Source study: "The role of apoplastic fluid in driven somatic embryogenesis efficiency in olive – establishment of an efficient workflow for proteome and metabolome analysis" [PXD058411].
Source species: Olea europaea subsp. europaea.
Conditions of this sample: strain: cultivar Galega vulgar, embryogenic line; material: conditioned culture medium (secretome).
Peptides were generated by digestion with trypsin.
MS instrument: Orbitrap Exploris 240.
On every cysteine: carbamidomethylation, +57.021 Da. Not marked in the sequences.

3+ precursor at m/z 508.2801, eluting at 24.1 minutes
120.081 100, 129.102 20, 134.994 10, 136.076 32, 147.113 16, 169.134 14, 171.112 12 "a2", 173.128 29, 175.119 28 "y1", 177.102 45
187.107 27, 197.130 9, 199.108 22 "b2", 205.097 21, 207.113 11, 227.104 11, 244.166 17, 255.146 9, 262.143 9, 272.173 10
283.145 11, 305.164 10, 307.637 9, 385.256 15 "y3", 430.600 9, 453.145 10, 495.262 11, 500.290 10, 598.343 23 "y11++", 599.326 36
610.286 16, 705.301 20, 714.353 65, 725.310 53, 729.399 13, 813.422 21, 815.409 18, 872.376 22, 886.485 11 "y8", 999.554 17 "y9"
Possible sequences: {"TPEPVLDNSGKPLR": "strong, 90%"}
Mods: none; Molecular formula: C66H111N19O22; Mass error: +2.2 ppm; Intensity explained: 15%; Observed mass: 1521.818 Da